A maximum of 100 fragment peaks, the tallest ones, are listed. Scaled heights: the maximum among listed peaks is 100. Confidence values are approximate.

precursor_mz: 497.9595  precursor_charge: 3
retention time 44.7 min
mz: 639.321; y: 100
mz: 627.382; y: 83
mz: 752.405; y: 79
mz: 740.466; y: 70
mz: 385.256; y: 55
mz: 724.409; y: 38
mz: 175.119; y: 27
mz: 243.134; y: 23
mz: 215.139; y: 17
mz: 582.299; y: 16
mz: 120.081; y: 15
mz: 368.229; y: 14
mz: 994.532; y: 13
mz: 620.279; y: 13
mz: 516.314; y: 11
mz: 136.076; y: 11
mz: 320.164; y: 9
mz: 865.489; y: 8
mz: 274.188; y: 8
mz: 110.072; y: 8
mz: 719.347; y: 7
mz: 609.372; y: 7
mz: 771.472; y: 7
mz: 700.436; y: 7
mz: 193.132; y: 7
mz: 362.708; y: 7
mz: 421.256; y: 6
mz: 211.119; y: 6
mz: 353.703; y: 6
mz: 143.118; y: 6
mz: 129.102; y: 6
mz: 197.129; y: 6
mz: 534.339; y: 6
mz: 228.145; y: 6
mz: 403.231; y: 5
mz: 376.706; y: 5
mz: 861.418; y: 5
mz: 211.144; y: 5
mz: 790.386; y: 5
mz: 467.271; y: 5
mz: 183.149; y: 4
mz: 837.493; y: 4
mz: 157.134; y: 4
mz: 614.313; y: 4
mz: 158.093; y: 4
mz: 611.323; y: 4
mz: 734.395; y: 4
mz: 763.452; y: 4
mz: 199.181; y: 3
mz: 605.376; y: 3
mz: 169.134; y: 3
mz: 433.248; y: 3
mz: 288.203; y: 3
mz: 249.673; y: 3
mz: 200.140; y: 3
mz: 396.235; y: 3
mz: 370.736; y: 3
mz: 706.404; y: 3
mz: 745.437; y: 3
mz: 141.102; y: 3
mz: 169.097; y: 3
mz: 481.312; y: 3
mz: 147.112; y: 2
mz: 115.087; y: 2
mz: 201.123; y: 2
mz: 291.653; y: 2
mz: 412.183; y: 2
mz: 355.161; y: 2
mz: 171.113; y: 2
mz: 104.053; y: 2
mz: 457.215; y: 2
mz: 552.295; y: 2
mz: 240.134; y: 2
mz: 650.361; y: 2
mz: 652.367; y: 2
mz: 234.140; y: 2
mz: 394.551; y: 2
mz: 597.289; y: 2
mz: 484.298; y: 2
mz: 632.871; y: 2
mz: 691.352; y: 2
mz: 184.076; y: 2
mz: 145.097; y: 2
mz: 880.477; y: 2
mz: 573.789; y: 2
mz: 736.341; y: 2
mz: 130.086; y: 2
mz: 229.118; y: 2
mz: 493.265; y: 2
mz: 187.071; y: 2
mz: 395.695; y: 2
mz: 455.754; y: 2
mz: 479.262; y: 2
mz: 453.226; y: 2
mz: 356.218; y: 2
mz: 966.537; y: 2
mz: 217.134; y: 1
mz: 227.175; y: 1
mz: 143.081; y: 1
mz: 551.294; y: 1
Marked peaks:
| m/z | ion |
|---|---|
| 639.321 | b7 |
| 627.382 | y5 |
| 752.405 | b8 |
| 740.466 | y6 |
| 385.256 | y3 |
| 724.409 | a8 |
| 175.119 | y1 |
| 243.134 | internal LE |
| 215.139 | internal LE-CO |
| 582.299 | b6 |
| 368.229 | y3-NH3 |
| 994.532 | b10 |
| 320.164 | b7^2+ |
| 865.489 | b9 |
| 609.372 | y5-H2O |
| 193.132 | y3^2+ |
| 211.119 | b2-NH3 |
| 143.118 | internal GI-CO |
| 228.145 | b2 |
| 376.706 | b8^2+ |
| 211.144 | internal LP |
| 467.271 | b5 |
| 183.149 | internal LP-CO |
| 837.493 | a9 |
| 158.093 | y1-NH3 |
| 611.323 | a7 |
| 734.395 | b8-H2O |
| 199.181 | internal IL-CO |
| 433.248 | b9^2+ |
| 288.203 | y2 |
| 249.673 | y4^2+ |
| 396.235 | b4 |
| 370.736 | y6^2+ |
| 141.102 | internal PA-CO |
| 169.097 | internal PA |
| 481.312 | y4-NH3 |
| 115.087 | internal AA-CO |
| 291.653 | b6^2+ |
| 412.183 | internal PAADG |
| 355.161 | internal PAAD |
| 171.113 | internal GI |
| 240.134 | internal PAA |
| 234.140 | b5^2+ |
| 632.871 | y12^2+ |
| 187.071 | internal AD |
| 356.218 | internal ILE |
| 966.537 | a10 |
| 227.175 | internal IL |
| 143.081 | internal AA |
Matches:
#1 ARPAADGILELPLR (0.99)
Elemental formula: C66H114N20O19
Mass error: -0.2 ppm
Backbone bonds with an ion: 11 of 13
Source protein: Glutathione S-transferase (H16_A2663, Q0K8C8)
Protein's organism: Cupriavidus necator
Observed mass: 1490.857 Da
Order not fixed by the main ion series: A1-R2, P3-A4
Another precursor seems to contribute: NRDAYVAALLEVR, charge 3, m/z 497.28; its peaks: y2 274.188, y3 403.231, b4 457.215, y4 516.314, b5 620.279, y6 700.436, b6 719.347, y7 771.472, b7 790.386, b8 861.418

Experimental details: Biological source: Cupriavidus necator H16. The peptides result from digestion with trypsin. Fragmentation was carried out by HCD, with Q Exactive HF as the instrument.